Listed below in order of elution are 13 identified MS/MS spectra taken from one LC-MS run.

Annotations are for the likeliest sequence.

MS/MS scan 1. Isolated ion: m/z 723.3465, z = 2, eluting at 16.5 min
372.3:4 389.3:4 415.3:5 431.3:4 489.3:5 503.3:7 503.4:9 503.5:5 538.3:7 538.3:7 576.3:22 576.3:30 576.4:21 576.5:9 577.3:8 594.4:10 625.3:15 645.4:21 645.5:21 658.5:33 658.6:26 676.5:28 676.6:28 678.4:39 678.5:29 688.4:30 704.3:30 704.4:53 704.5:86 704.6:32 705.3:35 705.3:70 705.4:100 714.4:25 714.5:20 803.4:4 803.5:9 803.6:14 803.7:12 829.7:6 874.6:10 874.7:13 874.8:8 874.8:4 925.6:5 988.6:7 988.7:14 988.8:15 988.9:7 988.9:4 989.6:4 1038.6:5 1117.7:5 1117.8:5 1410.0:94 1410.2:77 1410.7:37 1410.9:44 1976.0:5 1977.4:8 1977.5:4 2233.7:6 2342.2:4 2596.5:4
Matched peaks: y12++ = 658.6, precursor-H2O++ = 714.5, y9 = 988.8, b6-H2O = 625.3, y7 = 803.6, y8 = 874.7, y4 = 503.4, y10 = 1117.8, b9-H2O = 925.6
Call: EAQENAANDEVKK (0.90)
Monoisotopic mass: 1444.6794 Da

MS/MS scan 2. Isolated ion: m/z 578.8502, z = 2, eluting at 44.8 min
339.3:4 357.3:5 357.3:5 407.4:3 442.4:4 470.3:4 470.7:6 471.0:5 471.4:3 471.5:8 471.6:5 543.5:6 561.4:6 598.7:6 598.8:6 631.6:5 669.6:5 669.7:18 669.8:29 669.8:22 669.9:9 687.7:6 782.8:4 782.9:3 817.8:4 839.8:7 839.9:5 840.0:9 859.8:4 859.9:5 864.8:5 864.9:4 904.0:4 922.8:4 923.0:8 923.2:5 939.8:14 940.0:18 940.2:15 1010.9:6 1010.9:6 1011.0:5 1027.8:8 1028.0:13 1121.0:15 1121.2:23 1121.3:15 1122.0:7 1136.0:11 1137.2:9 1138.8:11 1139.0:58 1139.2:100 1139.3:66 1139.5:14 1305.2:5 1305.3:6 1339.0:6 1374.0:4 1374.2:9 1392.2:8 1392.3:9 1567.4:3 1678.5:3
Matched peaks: y6 = 669.8, y10 = 1028.0, y8 = 840.0, y9-H2O = 923.0, y5 = 598.7, b7 = 687.7, y4 = 470.7, b4-H2O = 357.3, y7 = 782.8
Call: ESTGIAKPILK (0.90)
Monoisotopic mass: 1155.6863 Da

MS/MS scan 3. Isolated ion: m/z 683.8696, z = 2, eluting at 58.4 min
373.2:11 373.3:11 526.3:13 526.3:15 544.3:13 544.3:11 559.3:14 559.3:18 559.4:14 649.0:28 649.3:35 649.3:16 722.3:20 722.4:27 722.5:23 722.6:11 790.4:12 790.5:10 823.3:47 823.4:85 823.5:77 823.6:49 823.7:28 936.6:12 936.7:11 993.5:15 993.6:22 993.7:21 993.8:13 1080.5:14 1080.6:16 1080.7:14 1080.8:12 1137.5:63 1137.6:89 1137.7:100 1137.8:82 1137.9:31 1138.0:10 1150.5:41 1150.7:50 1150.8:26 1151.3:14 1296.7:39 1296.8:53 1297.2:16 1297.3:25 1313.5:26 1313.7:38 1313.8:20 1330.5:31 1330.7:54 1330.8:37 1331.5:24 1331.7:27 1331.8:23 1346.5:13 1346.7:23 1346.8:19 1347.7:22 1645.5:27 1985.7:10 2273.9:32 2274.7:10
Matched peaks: y11 = 1137.7, y7 = 823.4, y6 = 722.4, y9 = 993.6, y5 = 559.3, y10 = 1080.6, b6-H2O = 526.3, b6 = 544.3, y8 = 936.6, b8-H2O = 790.4, y3 = 373.2
Call: TQGSGITYSVVVR (0.90)
Monoisotopic mass: 1365.7252 Da

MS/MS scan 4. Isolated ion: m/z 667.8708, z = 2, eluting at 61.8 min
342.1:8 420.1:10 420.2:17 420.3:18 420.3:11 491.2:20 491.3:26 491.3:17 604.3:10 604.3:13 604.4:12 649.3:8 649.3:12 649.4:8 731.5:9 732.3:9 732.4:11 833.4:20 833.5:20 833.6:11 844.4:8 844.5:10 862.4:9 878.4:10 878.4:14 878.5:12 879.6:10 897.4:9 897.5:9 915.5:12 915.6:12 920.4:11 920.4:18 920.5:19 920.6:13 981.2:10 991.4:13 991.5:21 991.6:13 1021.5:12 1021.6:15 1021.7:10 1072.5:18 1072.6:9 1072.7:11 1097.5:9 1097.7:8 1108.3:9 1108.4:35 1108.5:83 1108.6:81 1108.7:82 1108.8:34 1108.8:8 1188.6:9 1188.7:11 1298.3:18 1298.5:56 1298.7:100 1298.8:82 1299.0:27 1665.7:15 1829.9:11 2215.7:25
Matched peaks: y10 = 1108.5, y4 = 491.3, y7 = 833.5, y8 = 920.5, y3 = 420.3, y9 = 1021.6, y5 = 604.3, b9 = 915.6, b11 = 1188.7, y6 = 732.4, b8 = 844.5, b7 = 731.5, b9-H2O = 897.5
Call: LISTSTQIAC[Carbamidomethyl]LK (0.90)
Monoisotopic mass: 1333.7275 Da

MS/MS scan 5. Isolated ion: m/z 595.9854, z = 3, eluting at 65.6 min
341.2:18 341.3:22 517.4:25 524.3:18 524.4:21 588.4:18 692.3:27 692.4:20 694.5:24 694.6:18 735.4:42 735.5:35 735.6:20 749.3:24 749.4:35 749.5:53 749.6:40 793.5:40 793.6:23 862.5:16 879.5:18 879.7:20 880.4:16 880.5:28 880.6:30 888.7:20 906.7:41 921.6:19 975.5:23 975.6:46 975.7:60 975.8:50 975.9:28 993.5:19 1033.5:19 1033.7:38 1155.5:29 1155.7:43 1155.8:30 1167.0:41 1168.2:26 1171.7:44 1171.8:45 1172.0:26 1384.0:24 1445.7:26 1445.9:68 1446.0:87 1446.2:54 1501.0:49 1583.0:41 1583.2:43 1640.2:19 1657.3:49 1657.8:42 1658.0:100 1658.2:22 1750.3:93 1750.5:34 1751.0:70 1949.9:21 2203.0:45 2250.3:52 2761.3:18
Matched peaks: b13 = 1446.0, y7 = 749.5, y14 = 1501.0, y15 = 1657.3, b14 = 1583.2, b8 = 906.7, b7 = 793.5, y8 = 880.6, y6 or b6 = 692.3, y3 = 341.3, b8-H2O = 888.7, y9 = 993.5, b15 = 1640.2, y11-H2O++ = 588.4, y8-H2O = 862.5
Call: ERPPIVTIMGHVDHGK (0.99)
Monoisotopic mass: 1784.9356 Da

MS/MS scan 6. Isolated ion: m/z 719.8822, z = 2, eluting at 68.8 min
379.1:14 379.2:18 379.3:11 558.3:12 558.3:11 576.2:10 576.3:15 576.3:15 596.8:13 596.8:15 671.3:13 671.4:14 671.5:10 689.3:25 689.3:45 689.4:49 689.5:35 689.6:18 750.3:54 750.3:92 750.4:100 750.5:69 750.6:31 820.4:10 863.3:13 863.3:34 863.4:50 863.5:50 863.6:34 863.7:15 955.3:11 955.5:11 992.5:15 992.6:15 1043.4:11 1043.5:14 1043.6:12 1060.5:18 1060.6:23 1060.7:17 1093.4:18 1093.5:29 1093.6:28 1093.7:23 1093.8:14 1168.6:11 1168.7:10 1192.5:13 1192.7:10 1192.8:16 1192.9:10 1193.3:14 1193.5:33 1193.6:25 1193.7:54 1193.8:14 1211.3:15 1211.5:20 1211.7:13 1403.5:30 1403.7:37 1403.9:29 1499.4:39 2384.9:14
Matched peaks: y6 = 750.4, y7 = 863.5, b6 = 689.4, y9 = 1093.5, b9-NH3 = 1060.6, y10 = 1192.8, b5 = 576.3, y8 = 992.5, y10++ = 596.8, b6-H2O = 671.4, b5-H2O = 558.3
Call: FVVTEIPYQTNK (0.90)
Monoisotopic mass: 1437.7504 Da

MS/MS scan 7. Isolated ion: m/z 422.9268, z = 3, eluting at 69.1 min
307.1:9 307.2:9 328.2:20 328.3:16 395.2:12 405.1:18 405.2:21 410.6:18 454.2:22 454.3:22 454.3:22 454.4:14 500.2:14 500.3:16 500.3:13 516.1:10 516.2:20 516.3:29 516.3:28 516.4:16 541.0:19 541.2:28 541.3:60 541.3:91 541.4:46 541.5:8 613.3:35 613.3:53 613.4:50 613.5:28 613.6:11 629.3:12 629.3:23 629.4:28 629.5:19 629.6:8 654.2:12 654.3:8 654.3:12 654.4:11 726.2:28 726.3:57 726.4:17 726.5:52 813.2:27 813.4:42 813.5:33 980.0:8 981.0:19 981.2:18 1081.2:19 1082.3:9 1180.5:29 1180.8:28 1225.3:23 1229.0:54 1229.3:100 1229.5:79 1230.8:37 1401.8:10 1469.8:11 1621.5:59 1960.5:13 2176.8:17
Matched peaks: y5 = 541.3, b6 = 726.3, b5 = 613.3, b7 = 813.4, y4 = 454.3, y6++ = 328.2, b4 = 500.3, y6 = 654.3, b5++ = 307.2
Call: KEIELISPLPK (0.90)
Monoisotopic mass: 1265.7595 Da

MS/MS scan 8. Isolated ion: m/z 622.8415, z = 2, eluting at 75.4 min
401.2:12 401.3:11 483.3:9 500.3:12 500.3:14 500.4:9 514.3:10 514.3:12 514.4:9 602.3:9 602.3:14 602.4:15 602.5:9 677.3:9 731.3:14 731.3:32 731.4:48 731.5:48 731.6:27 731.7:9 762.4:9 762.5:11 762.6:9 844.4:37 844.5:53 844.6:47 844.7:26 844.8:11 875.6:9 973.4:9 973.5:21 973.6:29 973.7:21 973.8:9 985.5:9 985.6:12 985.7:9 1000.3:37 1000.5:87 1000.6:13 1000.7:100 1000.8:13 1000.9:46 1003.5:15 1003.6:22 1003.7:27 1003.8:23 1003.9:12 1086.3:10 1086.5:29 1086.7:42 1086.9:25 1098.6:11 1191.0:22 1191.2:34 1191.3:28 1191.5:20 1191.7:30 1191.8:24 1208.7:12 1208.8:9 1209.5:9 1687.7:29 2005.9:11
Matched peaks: y7 = 844.5, y6 = 731.4, y9 = 1086.7, y8 = 973.6, y5 = 602.4, b4 = 401.2, b5 = 514.3, b9 = 985.6, b10 = 1098.6
Call: ASLEIEDNLLK (0.90)
Monoisotopic mass: 1243.6660 Da

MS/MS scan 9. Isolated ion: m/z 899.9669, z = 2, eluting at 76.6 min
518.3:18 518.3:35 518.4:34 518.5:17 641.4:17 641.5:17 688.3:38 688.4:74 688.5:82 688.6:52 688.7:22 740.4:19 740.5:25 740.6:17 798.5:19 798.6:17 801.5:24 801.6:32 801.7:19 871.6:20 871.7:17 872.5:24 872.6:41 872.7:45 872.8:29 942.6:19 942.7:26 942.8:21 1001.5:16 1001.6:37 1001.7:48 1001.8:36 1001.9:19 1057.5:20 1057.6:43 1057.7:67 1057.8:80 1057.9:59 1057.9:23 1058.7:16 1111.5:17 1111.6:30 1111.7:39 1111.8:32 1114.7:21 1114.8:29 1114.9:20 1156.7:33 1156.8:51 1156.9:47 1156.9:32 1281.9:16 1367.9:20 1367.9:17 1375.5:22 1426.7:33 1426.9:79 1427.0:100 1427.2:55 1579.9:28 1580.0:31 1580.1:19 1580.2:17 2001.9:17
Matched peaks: y13 = 1427.0, y6 = 688.5, y9 = 1001.7, y8 = 872.7, b11 = 1111.7, y4 = 518.3, y7 = 801.6, y10 = 1114.8, b8 = 798.5, b13 = 1281.9
Call: SGIDPSQIEAIGITNQR (0.90)
Monoisotopic mass: 1797.9221 Da

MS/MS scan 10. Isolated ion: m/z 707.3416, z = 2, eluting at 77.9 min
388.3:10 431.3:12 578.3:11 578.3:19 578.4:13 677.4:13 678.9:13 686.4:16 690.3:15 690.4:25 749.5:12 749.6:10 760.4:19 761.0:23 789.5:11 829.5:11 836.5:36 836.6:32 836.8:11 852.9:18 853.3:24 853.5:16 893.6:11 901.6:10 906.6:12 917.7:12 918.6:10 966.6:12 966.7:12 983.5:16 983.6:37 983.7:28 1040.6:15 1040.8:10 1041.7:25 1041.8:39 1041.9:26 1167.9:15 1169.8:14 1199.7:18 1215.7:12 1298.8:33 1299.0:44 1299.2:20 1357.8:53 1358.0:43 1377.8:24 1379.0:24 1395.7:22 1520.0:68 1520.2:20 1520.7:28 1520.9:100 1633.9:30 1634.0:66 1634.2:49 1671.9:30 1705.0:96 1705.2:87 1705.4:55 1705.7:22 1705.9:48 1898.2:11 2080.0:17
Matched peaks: y11 = 1299.0, y8 = 983.6, y7 = 836.5, b5 = 578.3, b9 = 1040.6, y10 = 1167.9, y6 = 749.5, y8-NH3 = 966.7, b4 = 431.3
Call: DMALFSPYDVQK (0.90)
Monoisotopic mass: 1412.6646 Da

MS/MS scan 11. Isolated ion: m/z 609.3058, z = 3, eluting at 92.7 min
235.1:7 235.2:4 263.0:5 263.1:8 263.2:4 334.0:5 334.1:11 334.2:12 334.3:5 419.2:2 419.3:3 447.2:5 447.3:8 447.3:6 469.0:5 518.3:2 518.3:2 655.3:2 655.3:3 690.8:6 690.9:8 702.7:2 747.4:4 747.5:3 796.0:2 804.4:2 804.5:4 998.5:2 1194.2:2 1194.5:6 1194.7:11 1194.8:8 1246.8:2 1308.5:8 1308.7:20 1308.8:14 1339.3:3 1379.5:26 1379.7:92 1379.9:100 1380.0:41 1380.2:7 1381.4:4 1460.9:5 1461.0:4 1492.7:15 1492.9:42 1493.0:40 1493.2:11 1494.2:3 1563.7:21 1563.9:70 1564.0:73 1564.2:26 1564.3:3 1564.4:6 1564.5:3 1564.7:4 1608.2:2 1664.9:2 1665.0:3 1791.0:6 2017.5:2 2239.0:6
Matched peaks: y11 = 1379.9, y13 = 1564.0, y12 = 1492.9, y10 = 1308.7, b3 = 334.2, y9 = 1194.7, b4 = 447.3, b2 = 263.1, a2 = 235.1, y10++ = 655.3, b5 = 518.3
Call: DFAIANPNFHYTFLR (0.90)
Monoisotopic mass: 1824.8948 Da

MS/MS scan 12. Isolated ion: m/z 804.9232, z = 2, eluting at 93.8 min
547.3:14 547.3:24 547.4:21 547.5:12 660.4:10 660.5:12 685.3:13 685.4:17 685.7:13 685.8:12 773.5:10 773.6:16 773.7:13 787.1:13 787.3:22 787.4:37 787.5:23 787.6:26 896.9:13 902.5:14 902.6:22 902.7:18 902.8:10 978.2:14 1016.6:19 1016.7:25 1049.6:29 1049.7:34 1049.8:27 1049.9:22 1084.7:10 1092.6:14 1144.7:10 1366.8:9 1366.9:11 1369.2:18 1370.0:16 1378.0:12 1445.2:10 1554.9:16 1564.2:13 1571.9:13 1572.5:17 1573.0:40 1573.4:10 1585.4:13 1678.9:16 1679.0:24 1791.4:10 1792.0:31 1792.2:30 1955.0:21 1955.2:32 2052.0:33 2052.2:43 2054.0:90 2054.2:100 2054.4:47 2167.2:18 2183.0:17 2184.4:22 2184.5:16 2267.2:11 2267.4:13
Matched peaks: y9 = 1049.7, y5 = 547.3, y8 = 902.6, y7 = 773.6, y6 = 660.5, y12 = 1366.9
Call: ELSTEFELIETGIK (0.90)
Monoisotopic mass: 1607.8294 Da

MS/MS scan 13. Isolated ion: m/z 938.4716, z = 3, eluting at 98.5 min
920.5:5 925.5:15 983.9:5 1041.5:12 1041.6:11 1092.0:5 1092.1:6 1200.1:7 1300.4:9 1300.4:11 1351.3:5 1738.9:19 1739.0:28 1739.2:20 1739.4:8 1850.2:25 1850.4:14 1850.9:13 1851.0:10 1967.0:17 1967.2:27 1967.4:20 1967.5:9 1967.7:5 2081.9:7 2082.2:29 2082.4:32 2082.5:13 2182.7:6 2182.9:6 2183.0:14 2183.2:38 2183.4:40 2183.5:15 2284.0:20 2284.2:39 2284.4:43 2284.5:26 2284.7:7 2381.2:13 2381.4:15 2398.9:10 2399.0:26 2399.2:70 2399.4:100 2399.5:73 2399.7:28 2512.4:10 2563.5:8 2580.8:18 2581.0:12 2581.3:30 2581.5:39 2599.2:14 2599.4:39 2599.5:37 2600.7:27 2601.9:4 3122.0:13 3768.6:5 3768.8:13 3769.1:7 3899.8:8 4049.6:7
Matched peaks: y20 = 2399.4, y19 = 2284.4, y18 = 2183.4, y22 = 2599.4, y17 = 2082.4, y14 = 1739.0, y16 = 1967.2, y15-H2O = 1850.2, y20-H2O = 2381.4, y15-H2O++ = 925.5, y17++ = 1041.5, y22++ = 1300.4, y21 = 2512.4, y20++ = 1200.1, y18++ = 1092.1, y16++ = 983.9
Call: ITSIDTTDVEPTFYTVNQIHSYLR (0.90)
Monoisotopic mass: 2812.3919 Da

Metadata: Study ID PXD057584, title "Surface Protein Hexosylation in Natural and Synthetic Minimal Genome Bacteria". Organisms in this study: Mycoplasmoides genitalium G37 and Mycoplasma mycoides subsp. capri str. GM12. Stationary-phase cells grown in SP4 with maltose, PBS-washed, osmotically lysed, membranes pelleted at 36,000 x g; Rapigest, reduction/alkylation, trypsin/Lys-C digest, C18 cleanup; nanoLC C18 on Orbitrap Velos Pro, top-18 CID DDA. Experimental condition: strain: JCVI-Syn3A; material: membrane-enriched cell fraction; genotype: synthetic minimal genome; medium: SP4 medium with 3 mg/mL maltose; time: stationary phase; extract: trypsin/Lys-C digest, C18 cleanup. Protein cleavage by trypsin. The measurements were made on LTQ Orbitrap Velos Pro. Fragments were measured at unit resolution, so match them within 0.5 m/z.